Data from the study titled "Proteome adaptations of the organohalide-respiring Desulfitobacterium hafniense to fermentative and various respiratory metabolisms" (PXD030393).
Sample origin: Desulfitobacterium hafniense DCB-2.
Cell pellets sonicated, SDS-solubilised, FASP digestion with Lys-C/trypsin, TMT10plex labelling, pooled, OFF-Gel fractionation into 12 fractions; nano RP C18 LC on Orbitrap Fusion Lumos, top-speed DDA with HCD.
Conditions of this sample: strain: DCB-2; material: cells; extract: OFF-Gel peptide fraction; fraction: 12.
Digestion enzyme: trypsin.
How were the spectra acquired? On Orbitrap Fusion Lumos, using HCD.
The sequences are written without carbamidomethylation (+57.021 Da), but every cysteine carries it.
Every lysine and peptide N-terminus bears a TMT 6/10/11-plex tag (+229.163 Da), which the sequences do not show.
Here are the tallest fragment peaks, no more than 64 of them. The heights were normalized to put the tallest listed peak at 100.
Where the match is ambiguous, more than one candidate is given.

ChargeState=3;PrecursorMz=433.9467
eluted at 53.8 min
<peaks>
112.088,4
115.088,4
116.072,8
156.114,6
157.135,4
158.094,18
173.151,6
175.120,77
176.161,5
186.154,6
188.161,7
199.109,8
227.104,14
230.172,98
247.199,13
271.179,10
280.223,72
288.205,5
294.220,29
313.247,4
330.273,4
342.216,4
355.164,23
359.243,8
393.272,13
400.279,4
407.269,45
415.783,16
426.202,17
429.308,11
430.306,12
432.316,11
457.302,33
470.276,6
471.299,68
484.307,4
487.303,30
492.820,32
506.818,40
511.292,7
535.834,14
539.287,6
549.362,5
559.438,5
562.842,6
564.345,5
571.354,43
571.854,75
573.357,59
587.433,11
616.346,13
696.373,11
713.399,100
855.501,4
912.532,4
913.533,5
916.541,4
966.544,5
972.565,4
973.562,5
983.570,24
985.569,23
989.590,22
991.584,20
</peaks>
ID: KPEQALR - 99%
Formula: C52[13C]8H104N14[15N]2O15
Calculated monoisotopic mass: 1298.8076 Da
Mass error: +8.2 ppm
Share of listed intensity explained: 50%
Cleavages seen: 6 of 6
Source protein: Methyl-accepting chemotaxis sensory transducer (Dhaf_4393, B8FVJ6)
Taxon: Desulfitobacterium hafniense
Neutral mass: 1298.818 Da
Order not fixed by the main ion series: none
Ion assignments:
<peaks>
112.088,4 [imm(R-NH3)]
115.088,4 [?]
116.072,8 [?]
156.114,6 [?]
157.135,4 [?]
158.094,18 [y1-NH3]
173.151,6 [?]
175.120,77 [y1]
176.161,5 [?]
186.154,6 [?]
188.161,7 [?]
199.109,8 [?]
227.104,14 [?]
230.172,98 [tag ion]
247.199,13 [?]
271.179,10 [y2-NH3]
280.223,72 [?]
288.205,5 [y2]
294.220,29 [b1++]
313.247,4 [?]
330.273,4 [?]
342.216,4 [y3-NH3]
355.164,23 [int(PEQ)]
359.243,8 [y3]
393.272,13 [?]
400.279,4 [?]
407.269,45 [b3++]
415.783,16 [?]
426.202,17 [int(PEQA)]
429.308,11 [?]
430.306,12 [?]
432.316,11 [?]
457.302,33 [?]
470.276,6 [y4-NH3]
471.299,68 [b4++]
484.307,4 [?]
487.303,30 [y4]
492.820,32 [?]
506.818,40 [b5++]
511.292,7 [?]
535.834,14 [?]
539.287,6 [int(PEQAL)]
549.362,5 [?]
559.438,5 [a1]
562.842,6 [?]
564.345,5 [?]
571.354,43 [?]
571.854,75 [?]
573.357,59 [?]
587.433,11 [b1]
616.346,13 [y5]
696.373,11 [y6-NH3]
713.399,100 [y6]
855.501,4 [?]
912.532,4 [?]
913.533,5 [?]
916.541,4 [?]
966.544,5 [?]
972.565,4 [?]
973.562,5 [?]
983.570,24 [?]
985.569,23 [?]
989.590,22 [?]
991.584,20 [?]
</peaks>